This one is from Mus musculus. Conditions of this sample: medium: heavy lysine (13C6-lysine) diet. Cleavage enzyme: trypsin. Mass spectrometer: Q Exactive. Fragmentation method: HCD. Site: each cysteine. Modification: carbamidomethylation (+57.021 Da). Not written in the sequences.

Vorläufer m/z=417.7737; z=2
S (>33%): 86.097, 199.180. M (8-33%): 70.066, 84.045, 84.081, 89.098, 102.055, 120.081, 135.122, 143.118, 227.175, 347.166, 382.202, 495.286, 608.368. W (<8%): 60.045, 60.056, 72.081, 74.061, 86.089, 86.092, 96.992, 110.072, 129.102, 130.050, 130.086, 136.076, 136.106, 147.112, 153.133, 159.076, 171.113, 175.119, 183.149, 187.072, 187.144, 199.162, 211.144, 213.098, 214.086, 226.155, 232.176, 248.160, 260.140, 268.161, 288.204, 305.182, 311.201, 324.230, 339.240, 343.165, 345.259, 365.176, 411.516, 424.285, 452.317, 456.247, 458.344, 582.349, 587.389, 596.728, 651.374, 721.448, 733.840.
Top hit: LLLLNDK[Label:13C(6)] - 99%
Chemical formula: C32[13C]6H69N9O11
Monoisotopic mass: 833.5318 Da
Intensity explained: 52%
Bond coverage: 6 of 6
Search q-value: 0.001
Precursor neutral mass: 833.533 Da
Residues the ladder does not order: none
Interpreted peaks: L/I immonium (86.097); a2 (199.180); y5 (608.368); b2 (227.175); y3 (382.202); y4 (495.286); y1-H2O (135.122); y3-NH3 (365.176); y1 (153.133); y2 (268.161); y6 (721.448); y1-NH3 (136.106); internal-LLND (456.247)